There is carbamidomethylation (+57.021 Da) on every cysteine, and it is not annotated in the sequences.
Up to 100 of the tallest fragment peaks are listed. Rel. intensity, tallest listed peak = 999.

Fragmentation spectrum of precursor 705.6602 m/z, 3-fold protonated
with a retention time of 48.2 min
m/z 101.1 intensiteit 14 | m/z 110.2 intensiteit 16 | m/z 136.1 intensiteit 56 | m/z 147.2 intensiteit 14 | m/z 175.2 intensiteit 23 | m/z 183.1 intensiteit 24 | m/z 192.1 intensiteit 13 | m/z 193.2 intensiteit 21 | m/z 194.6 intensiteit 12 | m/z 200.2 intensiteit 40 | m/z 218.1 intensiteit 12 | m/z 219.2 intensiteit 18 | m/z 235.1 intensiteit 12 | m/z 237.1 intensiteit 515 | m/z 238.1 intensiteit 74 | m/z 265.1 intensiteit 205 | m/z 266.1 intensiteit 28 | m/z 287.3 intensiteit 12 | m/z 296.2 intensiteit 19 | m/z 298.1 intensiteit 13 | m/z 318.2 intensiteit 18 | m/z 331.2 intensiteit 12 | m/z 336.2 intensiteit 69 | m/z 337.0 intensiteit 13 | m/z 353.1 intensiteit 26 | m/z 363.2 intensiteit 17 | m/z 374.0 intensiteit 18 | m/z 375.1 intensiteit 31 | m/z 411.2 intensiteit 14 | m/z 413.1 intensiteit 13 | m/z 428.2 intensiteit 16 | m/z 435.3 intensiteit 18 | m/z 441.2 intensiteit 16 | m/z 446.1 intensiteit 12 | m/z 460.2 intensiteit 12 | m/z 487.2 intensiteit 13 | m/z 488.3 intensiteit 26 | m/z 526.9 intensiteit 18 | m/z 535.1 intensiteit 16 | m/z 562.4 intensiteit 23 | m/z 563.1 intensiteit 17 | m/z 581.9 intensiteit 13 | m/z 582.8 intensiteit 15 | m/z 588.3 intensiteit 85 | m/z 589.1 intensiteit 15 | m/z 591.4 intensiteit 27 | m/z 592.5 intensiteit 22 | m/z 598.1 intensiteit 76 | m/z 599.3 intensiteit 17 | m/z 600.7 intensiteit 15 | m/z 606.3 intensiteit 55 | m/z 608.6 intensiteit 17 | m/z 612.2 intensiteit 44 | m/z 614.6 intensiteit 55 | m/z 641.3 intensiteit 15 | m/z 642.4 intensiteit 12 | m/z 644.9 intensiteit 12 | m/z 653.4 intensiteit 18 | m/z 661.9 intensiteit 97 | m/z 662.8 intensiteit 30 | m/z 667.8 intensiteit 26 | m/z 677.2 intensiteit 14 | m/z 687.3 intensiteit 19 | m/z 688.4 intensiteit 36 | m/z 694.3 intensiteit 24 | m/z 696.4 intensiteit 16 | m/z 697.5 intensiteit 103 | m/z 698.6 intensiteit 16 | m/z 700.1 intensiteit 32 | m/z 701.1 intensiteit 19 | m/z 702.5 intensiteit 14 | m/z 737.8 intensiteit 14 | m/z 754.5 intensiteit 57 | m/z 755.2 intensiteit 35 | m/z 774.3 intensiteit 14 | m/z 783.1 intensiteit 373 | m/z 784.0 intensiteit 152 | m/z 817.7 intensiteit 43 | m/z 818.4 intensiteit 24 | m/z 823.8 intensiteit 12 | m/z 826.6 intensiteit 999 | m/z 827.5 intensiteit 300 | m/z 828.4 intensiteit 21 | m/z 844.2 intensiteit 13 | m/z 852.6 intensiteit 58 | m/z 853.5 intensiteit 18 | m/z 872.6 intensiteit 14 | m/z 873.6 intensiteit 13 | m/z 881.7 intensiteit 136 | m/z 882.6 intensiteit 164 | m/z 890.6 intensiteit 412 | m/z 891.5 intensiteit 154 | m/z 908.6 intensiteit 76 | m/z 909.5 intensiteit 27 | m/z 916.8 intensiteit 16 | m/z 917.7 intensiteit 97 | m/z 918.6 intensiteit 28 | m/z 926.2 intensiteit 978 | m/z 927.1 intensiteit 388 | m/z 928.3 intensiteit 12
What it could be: {"TYAQSGNAQAAATCEYPRR": "near certain"}
PTMs: only the fixed ones | Elemental formula: C87H135N29O31S | Calculated mass: 2113.9599 Da | Mass error: -0.6 ppm | Intensity explained: 60% | Source protein: Peroxidasin homolog (Pxdn, Q3UQ28) | Residues: 206-224 | Species: Mus musculus
Peak assignments: y1 175.2 | y4 591.4 | y9++ 562.4 | y10++ 598.1 | y11++ 661.9 | y12++ 697.5 | y14++ 783.1 | y15++ 826.6 | y16++ 890.6 | y17++ 926.2 | b2 265.1 | b3 336.2 | y17-NH3++ 917.7 | a2 237.1 | y16-H2O+++ or y16-NH3+++ 588.3 | y16-H2O++ or y16-NH3++ 881.7 | imm(Y) 136.1

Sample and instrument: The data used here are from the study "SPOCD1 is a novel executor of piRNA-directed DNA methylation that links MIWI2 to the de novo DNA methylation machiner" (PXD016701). Sample from Mus musculus. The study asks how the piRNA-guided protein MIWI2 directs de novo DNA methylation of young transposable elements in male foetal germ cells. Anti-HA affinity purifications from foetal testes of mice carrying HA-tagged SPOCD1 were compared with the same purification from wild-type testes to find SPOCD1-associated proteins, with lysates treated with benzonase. The sample: material: foetal testis; time: embryonic day 16.5; genotype: wild type; treatment: benzonase; extract: anti-HA immunoprecipitation. Proteolysis was carried out with trypsin. Which instrument and fragmentation? Orbitrap Fusion Lumos and HCD. The fragment scans are low resolution (about ±0.5 m/z).